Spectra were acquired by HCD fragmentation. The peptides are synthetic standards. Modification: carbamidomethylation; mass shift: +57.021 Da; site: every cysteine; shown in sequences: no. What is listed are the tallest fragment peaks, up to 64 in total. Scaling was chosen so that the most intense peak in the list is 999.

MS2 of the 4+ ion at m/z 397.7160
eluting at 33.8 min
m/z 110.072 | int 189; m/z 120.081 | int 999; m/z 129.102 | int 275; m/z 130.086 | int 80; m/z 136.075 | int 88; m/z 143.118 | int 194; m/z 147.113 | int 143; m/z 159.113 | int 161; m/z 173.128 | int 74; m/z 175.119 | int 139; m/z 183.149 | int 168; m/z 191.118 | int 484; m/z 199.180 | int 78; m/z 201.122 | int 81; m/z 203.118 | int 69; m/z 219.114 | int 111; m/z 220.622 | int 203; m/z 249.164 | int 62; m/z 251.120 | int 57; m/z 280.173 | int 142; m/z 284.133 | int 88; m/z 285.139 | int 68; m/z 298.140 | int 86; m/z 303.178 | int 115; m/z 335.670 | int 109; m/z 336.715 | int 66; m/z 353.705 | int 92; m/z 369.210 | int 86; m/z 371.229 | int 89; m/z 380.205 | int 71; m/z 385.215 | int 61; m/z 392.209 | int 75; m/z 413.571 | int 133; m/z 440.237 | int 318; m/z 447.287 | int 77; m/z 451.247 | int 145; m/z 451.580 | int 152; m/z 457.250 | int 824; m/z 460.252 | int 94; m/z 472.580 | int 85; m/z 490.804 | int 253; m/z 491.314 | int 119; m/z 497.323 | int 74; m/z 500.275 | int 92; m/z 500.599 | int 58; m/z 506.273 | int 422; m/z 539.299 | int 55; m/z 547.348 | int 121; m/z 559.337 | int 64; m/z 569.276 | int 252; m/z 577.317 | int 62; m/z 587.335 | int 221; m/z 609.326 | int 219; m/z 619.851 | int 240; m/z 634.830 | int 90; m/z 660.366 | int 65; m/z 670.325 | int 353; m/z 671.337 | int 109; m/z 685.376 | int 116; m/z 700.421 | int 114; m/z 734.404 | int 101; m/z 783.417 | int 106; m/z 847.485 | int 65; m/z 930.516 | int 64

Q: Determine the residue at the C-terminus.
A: Arginine, i.e. R.

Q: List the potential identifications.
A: AFMLRSVLTEHQR, firm

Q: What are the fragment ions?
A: 110.072 [immonium H], 120.081 [immonium F], 175.119 [y1], 191.118 [a2], 219.114 [b2], 220.622 [y3++], 285.139 [y4++], 303.178 [y2], 335.670 [y5++], 392.209 [y6++], 413.571 [y10+++], 440.237 [y3], 451.247 [b8-NH3++], 457.250 [y11+++], 506.273 [y12+++], 569.276 [y4], 619.851 [y10++], 634.830 [b11-NH3++], 670.325 [y5], 685.376 [y11++], 783.417 [y6]

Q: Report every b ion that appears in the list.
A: b2.

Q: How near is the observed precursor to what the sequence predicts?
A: The error is -0.1 ppm, given a calculated m/z of 397.7161.